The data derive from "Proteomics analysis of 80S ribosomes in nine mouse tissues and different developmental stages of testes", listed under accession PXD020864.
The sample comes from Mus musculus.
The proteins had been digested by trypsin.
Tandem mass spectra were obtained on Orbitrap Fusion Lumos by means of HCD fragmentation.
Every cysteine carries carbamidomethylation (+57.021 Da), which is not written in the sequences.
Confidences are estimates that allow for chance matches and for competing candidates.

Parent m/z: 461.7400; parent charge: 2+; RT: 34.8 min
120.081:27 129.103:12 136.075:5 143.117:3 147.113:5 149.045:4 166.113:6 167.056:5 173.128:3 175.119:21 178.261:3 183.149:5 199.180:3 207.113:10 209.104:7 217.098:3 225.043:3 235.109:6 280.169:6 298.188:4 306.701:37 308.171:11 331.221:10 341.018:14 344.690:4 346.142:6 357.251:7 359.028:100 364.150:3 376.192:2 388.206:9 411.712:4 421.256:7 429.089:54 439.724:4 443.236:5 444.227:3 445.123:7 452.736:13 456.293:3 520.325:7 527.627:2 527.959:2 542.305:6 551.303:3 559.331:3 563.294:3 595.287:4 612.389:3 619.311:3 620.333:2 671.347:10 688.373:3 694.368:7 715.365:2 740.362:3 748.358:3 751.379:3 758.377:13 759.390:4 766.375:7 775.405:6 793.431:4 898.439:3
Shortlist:
1. AYEVERR (prob. 70%)
Neutral mass: 921.465 Da
Fragment ions: 136.075 = immonium Y | 175.119 = y1 | 207.113 = a2 | 217.098 = b2-H2O | 235.109 = b2 | 280.169 = y4^2 | 331.221 = y2 | 344.690 = y5^2 | 346.142 = b3-H2O | 364.150 = b3 | 443.236 = y3-NH3 | 452.736 = precursor-H2O^2 | 542.305 = y4-NH3 | 559.331 = y4 | 671.347 = y5-NH3 | 688.373 = y5 | 748.358 = b6